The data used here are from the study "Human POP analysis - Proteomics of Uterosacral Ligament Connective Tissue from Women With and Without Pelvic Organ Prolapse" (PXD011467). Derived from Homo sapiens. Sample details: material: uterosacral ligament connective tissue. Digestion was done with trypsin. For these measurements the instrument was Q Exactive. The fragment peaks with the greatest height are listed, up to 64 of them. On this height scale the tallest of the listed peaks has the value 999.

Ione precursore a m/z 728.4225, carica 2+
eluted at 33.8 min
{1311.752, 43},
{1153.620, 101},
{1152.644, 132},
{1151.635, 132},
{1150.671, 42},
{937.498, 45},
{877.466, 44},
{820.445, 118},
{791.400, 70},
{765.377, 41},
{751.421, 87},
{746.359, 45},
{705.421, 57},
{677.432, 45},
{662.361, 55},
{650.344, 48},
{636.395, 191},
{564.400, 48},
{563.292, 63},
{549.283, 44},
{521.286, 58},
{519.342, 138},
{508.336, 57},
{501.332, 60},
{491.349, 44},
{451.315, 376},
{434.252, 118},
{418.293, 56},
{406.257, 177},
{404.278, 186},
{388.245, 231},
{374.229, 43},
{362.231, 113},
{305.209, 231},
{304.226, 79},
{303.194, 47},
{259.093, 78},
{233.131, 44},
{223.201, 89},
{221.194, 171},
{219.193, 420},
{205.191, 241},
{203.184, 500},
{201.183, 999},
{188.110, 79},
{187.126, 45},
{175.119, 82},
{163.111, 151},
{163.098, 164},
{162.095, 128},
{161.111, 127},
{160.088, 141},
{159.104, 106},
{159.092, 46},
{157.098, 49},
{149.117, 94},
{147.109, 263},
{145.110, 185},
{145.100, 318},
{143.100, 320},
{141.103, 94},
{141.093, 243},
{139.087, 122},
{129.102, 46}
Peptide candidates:
- [+304.2054]-TLWN[+0.9840]GQK[+304.2054] (0.99)
Monoisotopic mass: 1454.8343 Da; Error: -2.6 ppm; Matched intensity: 18%; Bonds covered: 6 of 6; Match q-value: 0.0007; Organism: Homo sapiens; Measured neutral mass: 1454.830 Da; Order taken from the database: none
Annotation: {"y1": 451.315, "y3": 636.395, "y4": 751.421, "y5": 937.498, "b1": 406.257, "b2": 519.342, "b3": 705.421, "b4": 820.445, "b5": 877.466, "b2-18": 501.332, "a2": 491.349, "immonium W": 159.092, "whole tag": 305.209}